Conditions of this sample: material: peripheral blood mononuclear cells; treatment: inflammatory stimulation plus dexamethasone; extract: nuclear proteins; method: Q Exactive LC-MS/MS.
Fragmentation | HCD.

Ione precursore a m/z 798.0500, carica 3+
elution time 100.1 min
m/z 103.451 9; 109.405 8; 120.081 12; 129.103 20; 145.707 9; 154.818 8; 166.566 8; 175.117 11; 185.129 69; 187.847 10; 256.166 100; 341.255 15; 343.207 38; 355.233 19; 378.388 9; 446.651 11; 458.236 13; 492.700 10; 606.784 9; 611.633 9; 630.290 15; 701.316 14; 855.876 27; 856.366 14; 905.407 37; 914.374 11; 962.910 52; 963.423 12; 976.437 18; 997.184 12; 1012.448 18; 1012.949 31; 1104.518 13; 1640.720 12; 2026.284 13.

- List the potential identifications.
  IAALVVDNGSGMC[+57.0215]KAGFAGDDAPR
Confidence in the match: 0.99

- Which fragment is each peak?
  175.12 (y1); 343.21 (y3); 458.24 (y4); 630.29 (y6); 701.32 (y7); 905.41 (y9); 976.44 (y10); 855.88 (y17++); 962.91 (y19++); 1012.45 (y20++); 1104.52 (y22++); 185.13 (b2); 256.17 (b3); 355.23 (AALV internal); 120.08 (Imm-F); 1012.95 (y20++ isotope)

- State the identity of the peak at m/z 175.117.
  The peak at m/z 175.117 belongs to y1, i.e. the last residue (R), charge 1+.

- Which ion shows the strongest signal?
  m/z 256.166, ion b3, the first 3 residues (IAA), charge 1+.

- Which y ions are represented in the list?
  y1, y3, y4, y6, y7, y9, y10, y17, y19, y20 and y22.